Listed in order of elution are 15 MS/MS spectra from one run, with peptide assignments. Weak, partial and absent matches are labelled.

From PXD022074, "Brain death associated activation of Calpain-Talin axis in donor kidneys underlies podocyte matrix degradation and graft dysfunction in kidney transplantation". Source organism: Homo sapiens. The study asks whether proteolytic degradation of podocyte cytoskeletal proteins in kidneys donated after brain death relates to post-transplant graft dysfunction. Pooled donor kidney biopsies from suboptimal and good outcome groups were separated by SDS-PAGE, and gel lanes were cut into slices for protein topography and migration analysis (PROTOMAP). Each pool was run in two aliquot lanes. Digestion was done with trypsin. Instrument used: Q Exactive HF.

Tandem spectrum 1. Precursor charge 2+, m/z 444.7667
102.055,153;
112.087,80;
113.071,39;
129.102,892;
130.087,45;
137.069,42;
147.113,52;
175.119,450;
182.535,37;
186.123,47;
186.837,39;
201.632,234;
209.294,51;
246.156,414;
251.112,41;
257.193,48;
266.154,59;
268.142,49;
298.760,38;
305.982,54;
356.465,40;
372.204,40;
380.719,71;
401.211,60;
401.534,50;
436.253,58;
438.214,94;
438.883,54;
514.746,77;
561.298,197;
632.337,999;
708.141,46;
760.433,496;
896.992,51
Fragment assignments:
y1 +R 175.12
y2 +A 246.16
y5 +SVE 561.30
y6 +A 632.34
y7 +K 760.43
y7^2+ 380.72
b2 +KK 257.19
y7-NH3^2+ 372.20
p-NH3^2+ 436.25
E immonium 102.06
R-NH3 immonium 112.09
Putative peptide: KKASVEAR
Probability: 99%

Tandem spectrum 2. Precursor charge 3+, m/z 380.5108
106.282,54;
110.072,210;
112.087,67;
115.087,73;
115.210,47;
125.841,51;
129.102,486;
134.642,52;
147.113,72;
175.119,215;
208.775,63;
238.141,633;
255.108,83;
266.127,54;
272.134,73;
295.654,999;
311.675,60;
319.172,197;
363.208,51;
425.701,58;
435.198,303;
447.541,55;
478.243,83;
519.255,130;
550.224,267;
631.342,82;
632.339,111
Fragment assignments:
y1 +R 175.12
y3 +GS 319.17
y4^2+ +R 238.14
y5^2+ +D 295.65
b2 +DR 272.13
b3 +Y 435.20
b4 +D 550.22
b2-NH3 255.11
R-NH3 immonium 112.09
Putative peptide: DRYDDRGSR
Probability: 99%

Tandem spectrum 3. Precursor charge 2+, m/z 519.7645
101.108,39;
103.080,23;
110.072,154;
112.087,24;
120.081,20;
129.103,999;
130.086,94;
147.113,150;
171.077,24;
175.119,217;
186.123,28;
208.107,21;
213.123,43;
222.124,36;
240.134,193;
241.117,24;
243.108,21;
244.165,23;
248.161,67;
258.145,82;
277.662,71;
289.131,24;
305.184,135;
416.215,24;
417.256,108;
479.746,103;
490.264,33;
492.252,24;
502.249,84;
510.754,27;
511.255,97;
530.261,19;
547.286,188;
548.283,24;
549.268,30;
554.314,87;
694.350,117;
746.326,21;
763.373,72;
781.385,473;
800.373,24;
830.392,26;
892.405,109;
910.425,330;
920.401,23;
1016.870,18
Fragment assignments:
y1 +K 147.11
y2 +T 248.16
y3 +G 305.18
y5 +GQ 490.26
y6 +G 547.29
y7 +F 694.35
y8 +S 781.39
y9 +E 910.43
b2 +KE 258.15
b4 +SF 492.25
b5 +G 549.27
b9 892.41
y1-H2O 129.10
y1-NH3 130.09
y4-NH3 416.22
y6-NH3 530.26
y8-H2O 763.37
b2-H2O 240.13
b2-NH3 241.12
a1 101.11
p-H2O^2+ 510.75
p-NH3^2+ 511.26
internal-GGQ 243.11
F immonium 120.08
Putative peptide: KESFGGQGTK
Probability: 99%

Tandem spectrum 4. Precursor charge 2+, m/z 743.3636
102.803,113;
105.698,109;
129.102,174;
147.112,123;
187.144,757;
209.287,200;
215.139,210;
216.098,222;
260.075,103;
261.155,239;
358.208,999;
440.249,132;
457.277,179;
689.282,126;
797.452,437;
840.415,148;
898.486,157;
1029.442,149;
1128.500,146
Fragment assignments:
y1 +K 147.11
y2 +N 261.16
y3 +P 358.21
y4 +V 457.28
y7 +PKD 797.45
b3 +SGA 216.10
b10 1029.44
y1-H2O 129.10
y4-NH3 440.25
Putative peptide: SGAEDQTPKDVPNK
Probability: 99%

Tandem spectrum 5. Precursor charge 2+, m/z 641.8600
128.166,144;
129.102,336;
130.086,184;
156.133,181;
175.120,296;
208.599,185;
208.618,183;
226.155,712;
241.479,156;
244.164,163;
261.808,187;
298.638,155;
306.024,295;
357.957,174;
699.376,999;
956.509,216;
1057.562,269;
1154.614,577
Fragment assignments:
y1 +R 175.12
y7 699.38
y10 +GSL 956.51
y11 +T 1057.56
y12 +P 1154.61
b2 +KP 226.16
Putative peptide: KPTGSLPSPSGVR
Probability: 90%

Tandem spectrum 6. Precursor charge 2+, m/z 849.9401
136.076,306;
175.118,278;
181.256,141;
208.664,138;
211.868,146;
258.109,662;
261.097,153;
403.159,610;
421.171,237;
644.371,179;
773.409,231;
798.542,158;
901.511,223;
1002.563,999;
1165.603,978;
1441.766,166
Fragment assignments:
y1 +R 175.12
y5 644.37
y6 +E 773.41
y7 +K 901.51
y8 +T 1002.56
y9 +Y 1165.60
y11 +YL 1441.77
b2 +EQ 258.11
b3 +Y 421.17
b3-H2O 403.16
Y immonium 136.08
Putative peptide: EQYLYTKEQLLDR
Probability: 99%

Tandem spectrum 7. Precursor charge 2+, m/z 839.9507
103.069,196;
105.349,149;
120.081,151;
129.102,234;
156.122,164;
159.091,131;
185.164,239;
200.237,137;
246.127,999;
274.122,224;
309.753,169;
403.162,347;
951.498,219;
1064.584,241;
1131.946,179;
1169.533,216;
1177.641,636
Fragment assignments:
y7 951.50
y8 +I 1064.58
y9 +L 1177.64
b2 +C[Carbamidomethyl]I 274.12
b3 +E 403.16
a2 246.13
Putative peptide: C[Carbamidomethyl]IEVLIDKQYIER
Probability: 90%

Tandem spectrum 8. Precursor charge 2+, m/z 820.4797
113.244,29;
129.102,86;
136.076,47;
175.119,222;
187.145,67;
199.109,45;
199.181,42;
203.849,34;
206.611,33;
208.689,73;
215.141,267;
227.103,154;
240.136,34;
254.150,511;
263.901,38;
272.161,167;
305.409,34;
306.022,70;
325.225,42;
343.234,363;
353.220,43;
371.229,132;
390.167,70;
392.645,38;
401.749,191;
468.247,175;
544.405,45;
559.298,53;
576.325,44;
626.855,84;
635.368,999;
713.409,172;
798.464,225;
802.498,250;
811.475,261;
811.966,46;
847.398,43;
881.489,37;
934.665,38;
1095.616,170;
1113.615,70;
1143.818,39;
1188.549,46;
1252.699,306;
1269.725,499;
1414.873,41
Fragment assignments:
y1 +R 175.12
y5 576.33
y7 +LI 802.50
y12 1269.73
y12^2+ 635.37
y14^2+ +GV 713.41
b2 +LT 215.14
b3 +G 272.16
b4 +V 371.23
b13 1252.70
y5-NH3 559.30
y12-NH3^2+ 626.86
b3-H2O 254.15
b4-H2O 353.22
a2 187.15
a4 343.23
p-H2O^2+ 811.48
p-NH3^2+ 811.97
internal-PAA 240.14
internal-PAALD 468.25
Putative peptide: LTGVPAALDLITSGRR
Probability: 90%

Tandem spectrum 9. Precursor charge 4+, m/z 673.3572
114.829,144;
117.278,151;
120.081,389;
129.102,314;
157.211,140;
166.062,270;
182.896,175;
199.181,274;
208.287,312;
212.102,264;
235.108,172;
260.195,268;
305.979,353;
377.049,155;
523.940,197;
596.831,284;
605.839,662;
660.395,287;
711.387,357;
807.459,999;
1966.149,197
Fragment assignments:
y2 +LK 260.20
y6 660.40
y7 +F 807.46
b10^2+ 605.84
b12^2+ +PN 711.39
y1-H2O 129.10
b10-H2O^2+ 596.83
internal-PN 212.10
internal-FS 235.11
F immonium 120.08
Putative peptide: RLC[Carbamidomethyl]NKPIQSLPNM[Oxidation]DSIFSEALLK
Probability: 60%
Other possibilities: another sequence or form, 40%

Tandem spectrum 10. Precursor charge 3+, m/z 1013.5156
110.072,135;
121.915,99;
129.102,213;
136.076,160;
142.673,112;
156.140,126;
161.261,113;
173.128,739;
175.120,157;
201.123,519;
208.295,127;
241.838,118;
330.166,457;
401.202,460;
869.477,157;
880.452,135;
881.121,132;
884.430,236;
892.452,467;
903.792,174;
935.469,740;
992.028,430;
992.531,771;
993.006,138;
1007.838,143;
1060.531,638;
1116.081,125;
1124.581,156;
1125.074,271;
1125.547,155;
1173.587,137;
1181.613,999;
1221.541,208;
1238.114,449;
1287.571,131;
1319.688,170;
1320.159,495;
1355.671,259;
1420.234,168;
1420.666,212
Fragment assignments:
y1 +R 175.12
y17^2+ 935.47
y18^2+ +L 992.03
y19^2+ +H 1060.53
y20^2+ +Q 1124.58
y21^2+ +N 1181.61
y23^2+ +YL 1319.69
y24^3+ +A 903.79
b2 +SL 201.12
b3 +E 330.17
b4 +A 401.20
y20-NH3^2+ 1116.08
a2 173.13
p-NH3^3+ 1007.84
H immonium 110.07
Y immonium 136.08
y18^2+ isotope 992.53
y20^2+ isotope 1125.07
Putative peptide: SLEAYLNQHLSGFGAEREATLTIAQYR
Probability: 90%

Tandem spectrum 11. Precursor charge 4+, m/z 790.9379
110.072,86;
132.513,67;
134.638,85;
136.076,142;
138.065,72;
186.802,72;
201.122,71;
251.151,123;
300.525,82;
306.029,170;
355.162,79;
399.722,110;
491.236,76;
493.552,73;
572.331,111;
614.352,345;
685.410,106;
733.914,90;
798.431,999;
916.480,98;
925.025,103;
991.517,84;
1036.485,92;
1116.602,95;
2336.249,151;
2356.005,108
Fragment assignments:
y5 614.35
y7 +PS 798.43
y7^2+ 399.72
b2 +HL 251.15
b5 +HAI 572.33
b6 +L 685.41
b13^2+ 733.91
b17^2+ 925.03
b21-H2O^2+ 1116.60
internal-VT 201.12
internal-PEQ 355.16
H immonium 110.07
Putative peptide: HLHAILGPMLLNRPLDGVTNSLPSPEQLK
Probability: 90%

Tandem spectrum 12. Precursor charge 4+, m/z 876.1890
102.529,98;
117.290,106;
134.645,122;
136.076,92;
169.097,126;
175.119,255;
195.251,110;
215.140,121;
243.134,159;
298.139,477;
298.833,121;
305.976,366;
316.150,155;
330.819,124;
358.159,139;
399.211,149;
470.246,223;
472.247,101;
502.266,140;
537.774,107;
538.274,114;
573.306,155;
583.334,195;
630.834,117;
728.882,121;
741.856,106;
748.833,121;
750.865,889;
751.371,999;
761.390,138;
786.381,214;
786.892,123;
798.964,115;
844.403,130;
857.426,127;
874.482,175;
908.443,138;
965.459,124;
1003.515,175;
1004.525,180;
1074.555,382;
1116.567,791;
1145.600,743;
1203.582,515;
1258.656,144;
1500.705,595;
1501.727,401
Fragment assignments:
y1 +R 175.12
y3 +SH 399.21
y4 +A 470.25
y5 +L 583.33
y9 1116.57
y10 +S 1203.58
y13 +PAE 1500.71
y13^2+ 750.87
y14^2+ +A 786.38
b7 761.39
b8 +L 874.48
b9 +E 1003.52
b9^2+ 502.27
b10 +A 1074.56
b10^2+ 537.77
b11 +A 1145.60
b11^2+ 573.31
b12 +L 1258.66
y13-H2O^2+ 741.86
b14-H2O^2+ 728.88
internal-AP 169.10
internal-LT 215.14
internal-EI 243.13
internal-PAE 298.14
internal-TDV 316.15
internal-LED 358.16
Y immonium 136.08
b10^2+ isotope 538.27
y13^2+ isotope 751.37
b9 isotope 1004.53
Putative peptide: FREIAGSLEAALTDVLEDAPAESPYC[Carbamidomethyl]LLASHR
Probability: 90%

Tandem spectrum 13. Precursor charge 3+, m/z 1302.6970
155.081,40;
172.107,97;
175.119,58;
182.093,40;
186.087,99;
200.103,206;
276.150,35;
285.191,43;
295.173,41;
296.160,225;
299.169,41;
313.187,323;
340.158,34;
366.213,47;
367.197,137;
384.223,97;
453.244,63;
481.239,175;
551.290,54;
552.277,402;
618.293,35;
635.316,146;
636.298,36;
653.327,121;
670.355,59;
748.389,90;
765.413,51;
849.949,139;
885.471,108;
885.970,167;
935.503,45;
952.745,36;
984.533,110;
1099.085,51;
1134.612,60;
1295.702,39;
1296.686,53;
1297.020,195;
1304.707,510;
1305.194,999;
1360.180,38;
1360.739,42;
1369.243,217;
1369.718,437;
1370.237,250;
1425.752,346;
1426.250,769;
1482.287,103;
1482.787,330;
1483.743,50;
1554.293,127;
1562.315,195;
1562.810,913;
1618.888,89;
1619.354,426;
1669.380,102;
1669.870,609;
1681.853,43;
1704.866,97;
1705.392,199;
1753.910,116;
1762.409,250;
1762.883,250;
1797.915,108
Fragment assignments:
y1 +R 175.12
y15^2+ 849.95
y16^2+ +A 885.47
y18^2+ +VV 984.53
y24^2+ 1304.71
y25^2+ +E 1369.24
y26^2+ +L 1425.75
y27^2+ +I 1482.29
y28^2+ +C[Carbamidomethyl] 1562.32
y29^2+ +L 1618.89
y30^2+ +T 1669.38
b2 +QA 200.10
b3 +L 313.19
b4 +A 384.22
b7 +NAT 670.36
y15-NH3 1681.85
y24-H2O^2+ 1295.70
y25-NH3^2+ 1360.74
b2-H2O 182.09
b3-H2O 295.17
b3-NH3 296.16
b4-H2O 366.21
b4-NH3 367.20
b5-NH3 481.24
b6-H2O 551.29
b6-NH3 552.28
b7-NH3 653.33
b8-H2O 765.41
a2 172.11
a3 285.19
p-H2O^3+ 1296.69
p-NH3^3+ 1297.02
internal-LAN 299.17
y16^2+ isotope 885.97
y26^2+ isotope 1426.25
y27^2+ isotope 1482.79
Putative peptide: QALANATLC[Carbamidomethyl]ILEPIMAVEVVAPNEFQGQVIAGINRR
Probability: 90%

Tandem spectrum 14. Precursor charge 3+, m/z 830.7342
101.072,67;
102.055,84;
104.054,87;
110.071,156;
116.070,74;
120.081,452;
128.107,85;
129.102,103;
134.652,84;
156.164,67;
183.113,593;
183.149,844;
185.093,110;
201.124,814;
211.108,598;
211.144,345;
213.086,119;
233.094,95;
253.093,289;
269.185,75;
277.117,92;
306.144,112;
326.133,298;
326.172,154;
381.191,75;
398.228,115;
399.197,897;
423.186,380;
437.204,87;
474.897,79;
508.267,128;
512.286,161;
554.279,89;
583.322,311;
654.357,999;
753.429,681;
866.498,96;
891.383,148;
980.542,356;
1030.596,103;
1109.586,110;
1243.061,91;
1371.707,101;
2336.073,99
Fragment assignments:
y3 +HDK 399.20
y4 +I 512.29
y5 +A 583.32
y6 +A 654.36
y7 +V 753.43
y8 +L 866.50
y9 +N 980.54
y10 +E 1109.59
y12 +DF 1371.71
b5 554.28
y1-H2O 129.10
y3-H2O 381.19
b2-H2O 211.11
b3-H2O 326.13
b4-H2O 423.19
a1 102.06
a2 201.12
internal-PI-CO 183.15
internal-DP-CO 185.09
internal-PI 211.14
internal-DP 213.09
internal-TM 233.09
internal-HD 253.09
internal-FE 277.12
internal-FGT 306.14
internal-DPI 326.17
M immonium 104.05
H immonium 110.07
F immonium 120.08
Putative peptide: EVDPIFGTMEDFENLVAAIHDK
Probability: 90%

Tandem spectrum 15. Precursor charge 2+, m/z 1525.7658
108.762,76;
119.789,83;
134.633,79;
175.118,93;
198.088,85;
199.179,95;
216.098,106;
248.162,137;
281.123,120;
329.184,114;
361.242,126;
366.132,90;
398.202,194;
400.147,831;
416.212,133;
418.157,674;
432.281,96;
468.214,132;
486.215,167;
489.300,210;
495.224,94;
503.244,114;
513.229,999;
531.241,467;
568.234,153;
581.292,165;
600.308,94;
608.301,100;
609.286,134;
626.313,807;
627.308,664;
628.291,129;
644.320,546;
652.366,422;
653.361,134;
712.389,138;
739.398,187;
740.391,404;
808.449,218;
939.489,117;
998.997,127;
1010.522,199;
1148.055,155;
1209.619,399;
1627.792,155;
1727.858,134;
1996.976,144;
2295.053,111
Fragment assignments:
y2 +TK 248.16
y3 +L 361.24
y4 +A 432.28
y5 +G 489.30
y6 +Y 652.37
y8 +GV 808.45
y9 +M 939.49
y10 +A 1010.52
y16 1627.79
b4 418.16
b5 +I 531.24
b6 +L 644.32
b12 1209.62
b4-H2O 400.15
b5-H2O 513.23
b6-H2O 626.31
b6-NH3 627.31
b7-H2O 739.40
b7-NH3 740.39
a5 503.24
internal-NT-H2O 198.09
internal-NT 216.10
internal-SNTI 416.21
internal-PSNPGD 568.23
Putative peptide: DSNTILLPSNPGDVTSMVAQAMGVYGALTK
Probability: 90%